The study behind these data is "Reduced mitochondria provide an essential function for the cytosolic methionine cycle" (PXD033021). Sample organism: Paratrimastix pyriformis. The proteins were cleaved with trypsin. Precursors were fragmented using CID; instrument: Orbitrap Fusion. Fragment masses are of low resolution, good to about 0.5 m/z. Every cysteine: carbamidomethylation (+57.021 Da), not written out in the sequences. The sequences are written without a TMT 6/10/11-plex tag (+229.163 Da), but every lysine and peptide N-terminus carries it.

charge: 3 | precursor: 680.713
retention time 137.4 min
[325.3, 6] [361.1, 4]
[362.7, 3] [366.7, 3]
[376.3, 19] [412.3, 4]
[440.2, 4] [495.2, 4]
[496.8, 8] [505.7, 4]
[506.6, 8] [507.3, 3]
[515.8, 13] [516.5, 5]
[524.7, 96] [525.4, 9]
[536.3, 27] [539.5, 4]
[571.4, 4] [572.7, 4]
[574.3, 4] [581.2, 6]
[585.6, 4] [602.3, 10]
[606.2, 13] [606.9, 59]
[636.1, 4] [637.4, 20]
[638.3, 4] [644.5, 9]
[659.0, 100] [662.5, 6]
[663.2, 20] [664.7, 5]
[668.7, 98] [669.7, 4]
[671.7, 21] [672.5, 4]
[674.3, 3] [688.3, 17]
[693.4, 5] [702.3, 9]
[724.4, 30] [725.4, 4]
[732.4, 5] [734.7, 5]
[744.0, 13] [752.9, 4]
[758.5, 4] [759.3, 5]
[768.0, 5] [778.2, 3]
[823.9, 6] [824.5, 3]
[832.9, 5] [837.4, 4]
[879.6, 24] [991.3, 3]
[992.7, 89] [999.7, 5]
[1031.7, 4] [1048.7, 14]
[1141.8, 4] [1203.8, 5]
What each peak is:
y1: 376.3
y2: 536.3
y3: 637.4
y4: 724.4
y5: 837.4
y7: 1048.7
y7^2+: 524.7
y11^2+: 768.0
b4: 732.4
b5: 879.6
b6: 992.7
b8: 1203.8
b8^2+: 602.3
b9^2+: 659.0
b10^2+: 702.3
y7-H2O^2+: 515.8
b11-H2O^2+: 744.0
y3 isotope: 638.3
y4 isotope: 725.4
Assignment: LYPEFLPNLSTCK
Confidence in the match: 99%
Alternatives: none in contention
Mods: only the fixed ones
Molecular formula: C89[13C]8H152N18[15N]2O25S
Calculated mass: 2039.1167 Da
Backbone bonds with an ion: 9 of 12
Order not fixed by the main ion series: L1-Y2, P3-E4, P7-N8